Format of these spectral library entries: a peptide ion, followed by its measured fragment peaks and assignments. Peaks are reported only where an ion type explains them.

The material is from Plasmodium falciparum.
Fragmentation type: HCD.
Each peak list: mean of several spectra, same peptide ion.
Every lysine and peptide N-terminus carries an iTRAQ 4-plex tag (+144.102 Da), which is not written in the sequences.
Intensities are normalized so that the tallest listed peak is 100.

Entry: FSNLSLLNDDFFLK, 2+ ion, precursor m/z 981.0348
145.109	28	cleaved tag
274.189	5	y1-NH3
291.215	100	y1
292.178	9	b1
404.299	81	y2
465.258	15	a3
475.243	18	b3-H2O
493.253	94	b3
551.368	52	y3
578.342	48	a4
606.337	84	b4
665.376	7	a5
675.359	62	b5-H2O
693.369	36	b5
698.436	60	y4
788.443	31	b6-H2O
806.454	11	b6
813.463	28	y5
919.536	10	b7
928.489	11	y6
972.522	9	precursor-NH3²⁺
1042.533	10	y7
Confidence: 99%

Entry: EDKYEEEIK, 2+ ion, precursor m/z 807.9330
145.109	19	cleaved tag
291.214	59	y1
389.176	13	b2
404.297	38	y2
533.339	13	y3
604.840	7	y7-H2O²⁺
606.286	18	b7²⁺
613.846	100	y7²⁺
661.372	15	b3
662.382	17	y4
671.359	28	y8²⁺
791.426	15	y5
798.925	44	precursor-H2O²⁺
824.438	12	b4
953.481	18	b5
954.485	28	y6
1082.522	17	b6
1183.564	8	a7
1211.565	65	b7
1226.688	12	y7
1227.688	13	y7 iso1
1324.648	13	b8
1341.710	9	y8
Confidence: 99%

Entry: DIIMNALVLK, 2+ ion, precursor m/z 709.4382
145.109	22	cleaved tag
260.136	48	b1
291.215	100	y1
345.225	9	a2
373.220	25	b2
386.288	13	y2-H2O
404.299	62	y2
458.310	17	a3
486.304	28	b3
503.367	28	y3
616.451	18	y4
617.346	12	b4
687.488	14	y5
700.924	5	precursor-NH3²⁺
731.395	18	b5
801.531	16	y6
802.425	18	b6
932.570	15	y7
Confidence: 99%

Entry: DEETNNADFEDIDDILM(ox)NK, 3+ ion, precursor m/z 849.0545
145.109	47	cleaved tag
260.137	20	b1
291.216	100	y1
344.146	15	DID internal
405.260	46	y2
488.298	37	y3-CH4SO
518.224	43	b3
552.296	19	y3
601.382	33	y4-CH4SO
619.271	17	b4
665.382	15	y4
733.315	21	b5
847.359	21	b6
1033.423	25	b8
Confidence: 99%

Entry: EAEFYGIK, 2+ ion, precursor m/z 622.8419
136.076	9	imm Y
145.109	27	cleaved tag
246.156	9	a1
274.151	16	b1
291.215	100	y1
345.189	21	b2
404.299	37	y2
446.237	14	a3
461.320	79	y3
474.232	69	b3
613.837	17	precursor-H2O²⁺
756.375	7	a5
771.452	34	y5
784.364	8	b5
841.386	19	b6
900.495	12	y6
971.532	23	y7
Confidence: 99%